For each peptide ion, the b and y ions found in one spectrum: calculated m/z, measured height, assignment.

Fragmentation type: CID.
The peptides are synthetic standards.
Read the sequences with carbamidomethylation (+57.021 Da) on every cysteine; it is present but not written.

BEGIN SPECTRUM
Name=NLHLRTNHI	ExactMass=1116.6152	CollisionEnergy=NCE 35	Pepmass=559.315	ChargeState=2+
269.161[10] y2
365.193[15] b3
445.751[80] y7++
478.277[15] b4
484.251[15] y4
493.768[100] b8++
502.293[95] y8++
634.378[10] b5
640.353[10] y5
753.437[20] y6
849.469[15] b7
890.495[10] y7
END SPECTRUM

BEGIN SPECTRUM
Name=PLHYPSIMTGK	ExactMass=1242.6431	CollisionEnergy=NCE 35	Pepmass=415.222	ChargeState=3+
147.113[4] y1
204.134[5] y2
218.615[9] y4++
256.137[9] b4++
275.157[5] y5++
304.663[4] b5++
305.182[24] y3
348.203[62] b3
367.199[100] y7++
404.721[7] b7++
436.222[55] y4
448.731[18] y8++
470.241[5] b8++
511.266[36] b4
517.260[7] y9++
520.765[2] b9++
549.307[35] y5
573.802[7] y10++
636.339[16] y6
695.351[11] b6
733.391[20] y7
808.435[9] b7
END SPECTRUM

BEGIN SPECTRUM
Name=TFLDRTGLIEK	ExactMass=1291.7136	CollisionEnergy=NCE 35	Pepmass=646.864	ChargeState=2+
249.123[19] b2
276.155[19] y2
317.171[5] b5++
330.700[2] y6++
362.207[4] b3
367.695[7] b6++
389.239[14] y3
396.206[2] b7++
408.751[11] y7++
466.264[7] y8++
477.234[21] b4
502.324[7] y4
509.290[4] b9++
522.806[33] y9++
559.345[12] y5
573.811[10] b10++
596.340[18] y10++
633.336[18] b5
660.393[11] y6
734.383[13] b6
791.405[12] b7
816.494[43] y7
904.489[62] b8
931.521[23] y8
1017.573[100] b9
1044.605[26] y9
1146.615[83] b10
END SPECTRUM

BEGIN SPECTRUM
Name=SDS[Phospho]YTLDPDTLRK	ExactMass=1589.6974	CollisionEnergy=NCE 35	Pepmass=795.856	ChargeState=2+
517.346[4] y4
611.327[2] y10++
632.373[1] y5
729.425[32] y6
747.260[100] b6
752.340[1] y12++
844.452[5] y7
862.287[2] b7
957.536[1] y8
1058.584[2] y9
END SPECTRUM

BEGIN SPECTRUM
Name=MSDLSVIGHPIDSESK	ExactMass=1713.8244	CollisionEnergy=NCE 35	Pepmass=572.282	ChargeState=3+
219.080[6] b2
234.145[4] y2
334.107[9] b3
388.195[3] y7++
447.191[8] b4
450.219[5] y4
456.725[3] y8++
470.731[3] b9++
485.235[18] y9++
534.223[30] b5
541.777[22] y10++
565.246[2] y5
591.312[24] y11++
633.291[5] b6
634.828[38] y12++
691.370[24] y13++
741.351[5] b14++
746.375[3] b7
748.883[100] y14++
775.383[8] y7
784.867[1] b15++
792.399[73] y15++
912.442[2] y8
940.456[1] b9
969.464[3] y9
END SPECTRUM